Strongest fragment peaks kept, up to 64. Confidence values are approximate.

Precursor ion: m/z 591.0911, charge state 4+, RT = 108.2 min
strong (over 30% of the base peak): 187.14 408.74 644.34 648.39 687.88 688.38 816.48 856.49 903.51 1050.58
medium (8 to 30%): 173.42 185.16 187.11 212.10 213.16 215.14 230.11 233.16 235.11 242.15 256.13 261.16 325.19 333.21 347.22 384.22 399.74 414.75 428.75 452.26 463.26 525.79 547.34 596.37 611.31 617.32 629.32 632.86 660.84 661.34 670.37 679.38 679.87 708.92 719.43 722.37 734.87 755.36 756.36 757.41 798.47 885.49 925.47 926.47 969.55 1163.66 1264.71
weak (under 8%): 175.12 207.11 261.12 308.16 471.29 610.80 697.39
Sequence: LVKPGTPYIQTIFSPATTLK(cm)K - 0.65; LVKPGTPYIQTIFSPATTLKK(cm) - 0.10
The peaks do not settle the modification site.
Measured neutral mass: 2360.335 Da
Identified fragments for the first candidate:
a2 185.16
int(FS-CO) 207.11
int(QT-H2O) 212.10
b2 213.16
y3-NH3++ 215.14
int(QT) 230.11
int(IF-CO) 233.16
int(FS) 235.11
int(IQ) 242.15
int(PGT) 256.13
int(PY) 261.12
int(IF) 261.16
y2 333.21
b7++ 347.22
int(KPGT) 384.22
y7-H2O++ 399.74
y7++ 408.74
b8++ 428.75
y8++ 452.26
y9++ 525.79
y4 547.34
b6 596.37
int(PGTPYI) 629.32
y11++ 632.86
y5 648.39
int(PATTLK(cm)) 670.37
y12-H2O++ 687.88
y12-NH3++ 688.38
y6 719.43
y7-H2O 798.47
y7 816.48
b8 856.49
y8 903.51
y9 1050.58
y10 1163.66
y11 1264.71

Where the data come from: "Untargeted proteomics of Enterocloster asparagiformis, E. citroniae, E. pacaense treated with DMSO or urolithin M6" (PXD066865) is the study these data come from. The sample: material: cell lysate; treatment: vehicle (DMSO); time: 4 h. The protease here was trypsin. Data were collected on Orbitrap Fusion.